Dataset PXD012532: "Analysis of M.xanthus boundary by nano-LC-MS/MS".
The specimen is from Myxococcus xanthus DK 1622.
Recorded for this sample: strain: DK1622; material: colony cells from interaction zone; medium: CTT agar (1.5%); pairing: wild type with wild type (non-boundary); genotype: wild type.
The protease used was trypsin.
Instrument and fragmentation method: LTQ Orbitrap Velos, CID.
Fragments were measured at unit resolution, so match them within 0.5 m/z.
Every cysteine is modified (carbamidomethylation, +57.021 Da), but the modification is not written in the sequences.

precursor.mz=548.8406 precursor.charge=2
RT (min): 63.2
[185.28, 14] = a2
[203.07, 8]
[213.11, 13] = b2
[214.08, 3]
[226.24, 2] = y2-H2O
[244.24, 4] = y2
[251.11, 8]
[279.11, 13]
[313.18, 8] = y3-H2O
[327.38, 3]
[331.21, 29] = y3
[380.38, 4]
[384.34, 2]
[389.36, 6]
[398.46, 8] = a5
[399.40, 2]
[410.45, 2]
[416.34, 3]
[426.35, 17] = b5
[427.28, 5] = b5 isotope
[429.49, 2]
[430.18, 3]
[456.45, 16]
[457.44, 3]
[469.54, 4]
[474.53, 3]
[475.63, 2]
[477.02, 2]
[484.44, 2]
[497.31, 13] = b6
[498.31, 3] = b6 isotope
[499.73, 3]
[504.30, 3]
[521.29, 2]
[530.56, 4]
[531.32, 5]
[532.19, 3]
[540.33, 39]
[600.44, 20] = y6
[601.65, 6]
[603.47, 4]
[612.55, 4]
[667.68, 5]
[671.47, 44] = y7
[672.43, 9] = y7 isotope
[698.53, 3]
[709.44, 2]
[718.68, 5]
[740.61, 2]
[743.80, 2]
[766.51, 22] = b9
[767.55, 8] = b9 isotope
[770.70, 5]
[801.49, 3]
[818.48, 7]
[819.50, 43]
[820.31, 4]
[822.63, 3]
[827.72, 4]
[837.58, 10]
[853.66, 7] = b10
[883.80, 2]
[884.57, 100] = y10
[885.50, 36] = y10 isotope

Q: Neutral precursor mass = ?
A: It is 1095.667 Da, since (m/z − 1.00728) × 2 gives that value.

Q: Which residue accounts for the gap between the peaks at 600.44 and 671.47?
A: Delta = 71.03; match: alanine (A) (residue mass 71.04).

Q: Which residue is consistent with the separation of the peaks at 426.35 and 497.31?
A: The interval measures 70.96 and matches alanine (A), residue mass 71.04.

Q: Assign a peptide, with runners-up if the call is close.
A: VIGGVAGLVSPK - secure